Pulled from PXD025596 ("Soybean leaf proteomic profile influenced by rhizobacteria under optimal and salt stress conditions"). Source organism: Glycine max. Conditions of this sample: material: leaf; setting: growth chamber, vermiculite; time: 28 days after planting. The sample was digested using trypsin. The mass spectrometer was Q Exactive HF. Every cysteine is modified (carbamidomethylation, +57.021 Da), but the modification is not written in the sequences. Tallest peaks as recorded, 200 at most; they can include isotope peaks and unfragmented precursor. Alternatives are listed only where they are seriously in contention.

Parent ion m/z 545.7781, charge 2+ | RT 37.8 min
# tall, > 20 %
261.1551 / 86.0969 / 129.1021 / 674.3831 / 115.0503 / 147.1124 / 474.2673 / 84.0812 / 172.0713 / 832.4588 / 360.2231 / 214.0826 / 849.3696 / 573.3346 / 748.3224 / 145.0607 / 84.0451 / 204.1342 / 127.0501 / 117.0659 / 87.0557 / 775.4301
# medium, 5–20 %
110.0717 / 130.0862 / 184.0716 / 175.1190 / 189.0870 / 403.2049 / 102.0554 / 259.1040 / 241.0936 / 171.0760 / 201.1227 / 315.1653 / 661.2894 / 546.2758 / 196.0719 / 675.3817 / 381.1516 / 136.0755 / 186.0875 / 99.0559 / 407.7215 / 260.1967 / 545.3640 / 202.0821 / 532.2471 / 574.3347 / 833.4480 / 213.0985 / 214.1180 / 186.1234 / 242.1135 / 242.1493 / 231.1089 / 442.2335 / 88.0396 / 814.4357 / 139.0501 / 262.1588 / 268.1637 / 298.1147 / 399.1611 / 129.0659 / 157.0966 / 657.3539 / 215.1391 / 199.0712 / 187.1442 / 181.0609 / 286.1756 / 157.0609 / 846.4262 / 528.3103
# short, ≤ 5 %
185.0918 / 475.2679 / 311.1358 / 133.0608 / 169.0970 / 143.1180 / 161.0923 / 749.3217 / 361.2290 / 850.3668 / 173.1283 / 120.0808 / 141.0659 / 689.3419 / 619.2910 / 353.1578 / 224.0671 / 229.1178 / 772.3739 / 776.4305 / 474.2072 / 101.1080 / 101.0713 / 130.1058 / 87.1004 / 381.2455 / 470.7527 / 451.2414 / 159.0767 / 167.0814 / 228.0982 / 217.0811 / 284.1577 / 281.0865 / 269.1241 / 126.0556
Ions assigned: imm(K-NH3) 84.0812, a(2) 87.0557, imm(K) 101.1080, b(2) 115.0503, internal-GS-CO 117.0659, internal-GS-H2O 127.0501, y(1)-H2O 129.1021, y(1)-NH3 130.0862, y(1)-H2O 13C 130.1058, internal-GT-H2O 141.0659, internal-GS 145.0607, y(1) 147.1124, internal-VG 157.0966, internal-GT 159.0767, b(3) 172.0713, internal-TV-CO 173.1283, internal-GGS-H2O 184.0716, y(2)-H2O 186.1234, internal-TV 201.1227, internal-GGS 202.0821, y(2) 204.1342, internal-VN 214.1180, a(4) 231.1089, b(4)-H2O 241.0936, b(4) 259.1040, y(3) 261.1551, y(3) 13C 262.1588, b(5)-H2O 298.1147, internal-TVN 315.1653, y(4) 360.2231, y(4) 13C 361.2290, b(6)-H2O 399.1611, y(9)-H2O++ 407.7215, y(10)-H2O++ 451.2414, y(5) 474.2673, y(5) 13C 475.2679, y(6) 573.3346, y(6) 13C 574.3347, y(7)-NH3 657.3539, y(7) 674.3831, y(7) 13C 675.3817, y(8) 775.4301, y(8) 13C 776.4305, y(9)-H2O 814.4357, y(9) 832.4588
Proposed peptides:
- GGGSGTTVNVGGK	99%
Formula: C43H75N15O18 | Mass error: +0.2 ppm | Bond coverage: 11 of 12 | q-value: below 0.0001 | Neutral mass: 1089.542 Da | Order taken from the database: none